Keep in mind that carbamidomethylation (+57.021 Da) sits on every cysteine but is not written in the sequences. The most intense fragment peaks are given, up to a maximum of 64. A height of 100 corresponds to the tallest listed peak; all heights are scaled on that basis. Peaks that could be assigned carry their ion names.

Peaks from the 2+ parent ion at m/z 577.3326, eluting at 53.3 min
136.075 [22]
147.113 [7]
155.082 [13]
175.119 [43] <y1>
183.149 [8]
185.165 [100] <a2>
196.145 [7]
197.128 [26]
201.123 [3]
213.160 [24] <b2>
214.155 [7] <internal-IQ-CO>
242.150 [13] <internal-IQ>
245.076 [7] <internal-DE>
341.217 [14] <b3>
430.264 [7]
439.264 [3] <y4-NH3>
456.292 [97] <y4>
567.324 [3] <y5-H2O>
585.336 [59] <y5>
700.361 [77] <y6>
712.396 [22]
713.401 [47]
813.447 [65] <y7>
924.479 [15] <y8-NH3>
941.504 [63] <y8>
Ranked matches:
#1 VIQIDEPAIR: 99%
Chemical formula: C51H88N14O16; Monoisotopic mass: 1152.6503 Da; Cleavages seen: 6 of 9

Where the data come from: The sample was digested using trypsin. Which instrument? Q Exactive.